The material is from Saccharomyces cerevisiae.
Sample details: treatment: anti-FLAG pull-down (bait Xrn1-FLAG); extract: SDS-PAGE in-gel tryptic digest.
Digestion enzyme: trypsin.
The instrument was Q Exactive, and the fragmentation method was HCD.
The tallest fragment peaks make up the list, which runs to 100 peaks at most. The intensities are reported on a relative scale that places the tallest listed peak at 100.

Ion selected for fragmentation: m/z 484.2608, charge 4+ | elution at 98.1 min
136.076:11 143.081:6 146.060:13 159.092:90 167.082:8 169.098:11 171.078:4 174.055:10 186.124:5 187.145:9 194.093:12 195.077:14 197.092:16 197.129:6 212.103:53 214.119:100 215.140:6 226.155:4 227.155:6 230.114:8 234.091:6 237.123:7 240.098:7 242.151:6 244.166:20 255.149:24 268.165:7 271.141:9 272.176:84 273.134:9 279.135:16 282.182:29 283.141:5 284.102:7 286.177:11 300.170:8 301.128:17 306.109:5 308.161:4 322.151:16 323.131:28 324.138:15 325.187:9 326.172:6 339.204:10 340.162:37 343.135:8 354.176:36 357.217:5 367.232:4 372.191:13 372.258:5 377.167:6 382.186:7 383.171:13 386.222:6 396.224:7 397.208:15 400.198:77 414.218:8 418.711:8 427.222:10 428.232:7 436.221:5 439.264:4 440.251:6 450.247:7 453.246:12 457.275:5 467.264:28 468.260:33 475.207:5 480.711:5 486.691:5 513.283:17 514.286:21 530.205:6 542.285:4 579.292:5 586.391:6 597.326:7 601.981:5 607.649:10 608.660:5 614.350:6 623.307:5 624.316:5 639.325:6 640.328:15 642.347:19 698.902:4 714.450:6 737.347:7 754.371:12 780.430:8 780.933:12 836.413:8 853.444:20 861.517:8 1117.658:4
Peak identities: 244.166 [y(2) +PK]; 372.258 [y(3) +K]; 586.391 [y(5) +TI]; 714.450 [y(6) +Q]; 861.517 [y(7) +F]; 698.902 [y(11)++]; 780.430 [y(12)++ +Y]; 607.649 [y(14)+++ +C[+57.0215]T]; 480.711 [b(7)++]; 226.155 [y(2)-H2O]; 136.076 [Y immonium]; 780.933 [y(12)++ isotope]
ID: IC[+57.0215]TYIDH[+57.0215]LFQTIKPK
Estimated confidence: outside chance
Lower-ranked matches: IC[+57.0215]TYID[+57.0215]HLFQTIKPK (outside chance)